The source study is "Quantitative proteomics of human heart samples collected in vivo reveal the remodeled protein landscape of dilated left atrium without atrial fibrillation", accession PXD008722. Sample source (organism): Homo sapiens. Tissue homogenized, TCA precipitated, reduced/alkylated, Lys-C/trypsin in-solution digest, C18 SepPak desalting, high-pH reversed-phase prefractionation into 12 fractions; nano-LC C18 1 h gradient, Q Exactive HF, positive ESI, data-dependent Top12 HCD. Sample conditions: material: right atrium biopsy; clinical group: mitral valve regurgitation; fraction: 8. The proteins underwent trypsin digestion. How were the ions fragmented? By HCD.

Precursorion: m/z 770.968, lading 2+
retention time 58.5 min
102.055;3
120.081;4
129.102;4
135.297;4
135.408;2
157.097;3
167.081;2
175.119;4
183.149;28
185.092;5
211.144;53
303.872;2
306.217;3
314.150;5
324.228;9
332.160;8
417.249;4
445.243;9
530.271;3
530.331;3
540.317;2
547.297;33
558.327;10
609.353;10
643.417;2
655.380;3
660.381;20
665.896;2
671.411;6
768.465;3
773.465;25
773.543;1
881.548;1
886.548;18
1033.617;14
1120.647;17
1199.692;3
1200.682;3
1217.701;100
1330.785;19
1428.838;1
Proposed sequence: LPLPSFLLLPFQR
Certainty: very high, 99%
PTMs: none
Molecular formula: C77H121N17O16
Calculated monoisotopic mass: 1539.9177 Da
Source protein: Rho guanine nucleotide exchange factor 15 (ARHGEF15, O94989)
Location: 547-559
Organism: Homo sapiens
Stretches of unproven order: L1-P2, P10-Q12
Explained peaks: F immonium (120.081); int(PS-CO) (157.097); int(PS-H2O) (167.081); y1 (175.119); a2 (183.149); int(PS) (185.092); b2 (211.144); b3-H2O (306.217); int(PSF-H2O) (314.150); b3 (324.228); int(PSF) (332.160); int(LPSF) (445.243); y4-NH3 (530.271); y4 (547.297); int(PSFLL) (558.327); y10++ (609.353); b6 (655.380); y5 (660.381); y11++ (665.896); int(PSFLLL) (671.411); b7 (768.465); y6 (773.465); b8 (881.548); y7 (886.548); y8 (1033.617); y9 (1120.647); y10-H2O (1199.692); y10-NH3 (1200.682); y10 (1217.701); y11 (1330.785)